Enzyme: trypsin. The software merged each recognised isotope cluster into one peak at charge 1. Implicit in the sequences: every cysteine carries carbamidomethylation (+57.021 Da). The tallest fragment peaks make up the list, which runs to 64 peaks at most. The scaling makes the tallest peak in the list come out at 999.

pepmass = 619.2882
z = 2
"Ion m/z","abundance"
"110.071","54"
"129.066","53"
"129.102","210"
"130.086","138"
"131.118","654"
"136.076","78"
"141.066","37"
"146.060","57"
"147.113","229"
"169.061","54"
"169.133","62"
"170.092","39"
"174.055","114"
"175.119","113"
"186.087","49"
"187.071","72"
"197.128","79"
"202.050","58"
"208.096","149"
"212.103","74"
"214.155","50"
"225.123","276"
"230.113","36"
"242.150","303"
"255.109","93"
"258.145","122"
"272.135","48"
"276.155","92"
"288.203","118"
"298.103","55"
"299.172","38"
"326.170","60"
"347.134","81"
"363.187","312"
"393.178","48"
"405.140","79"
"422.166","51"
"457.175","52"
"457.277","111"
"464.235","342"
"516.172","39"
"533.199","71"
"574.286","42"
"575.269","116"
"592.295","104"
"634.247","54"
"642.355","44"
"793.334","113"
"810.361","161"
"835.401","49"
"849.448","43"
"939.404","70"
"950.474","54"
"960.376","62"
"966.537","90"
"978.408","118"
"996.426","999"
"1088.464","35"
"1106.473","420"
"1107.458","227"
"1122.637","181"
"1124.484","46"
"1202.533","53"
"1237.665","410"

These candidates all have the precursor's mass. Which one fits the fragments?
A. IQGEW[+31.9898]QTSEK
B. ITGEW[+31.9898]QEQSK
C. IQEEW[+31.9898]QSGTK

Answer: A

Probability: 90%
Annotated peaks:
996.426 → y8
1106.473 → y9-H2O
464.235 → y4
363.187 → y3
242.150 → b2
225.123 → b2-NH3
147.113 → y1
1107.458 → y9-NH3
129.102 → y1-H2O
810.361 → y6
130.086 → y1-NH3
258.145 → y2-H2O
978.408 → y8-H2O
575.269 → y5-NH3
793.334 → y6-NH3
592.295 → y5
276.155 → y2
347.134 → internal-W[+31.9898]Q
405.140 → internal-GEW[+31.9898]
212.103 → internal-QT-H2O
187.071 → internal-GE
533.199 → internal-QGEW[+31.9898]
939.404 → y7
169.061 → internal-GE-H2O
214.155 → a2
186.087 → internal-QG
1124.484 → y9
574.286 → y5-H2O
299.172 → b3
230.113 → internal-QT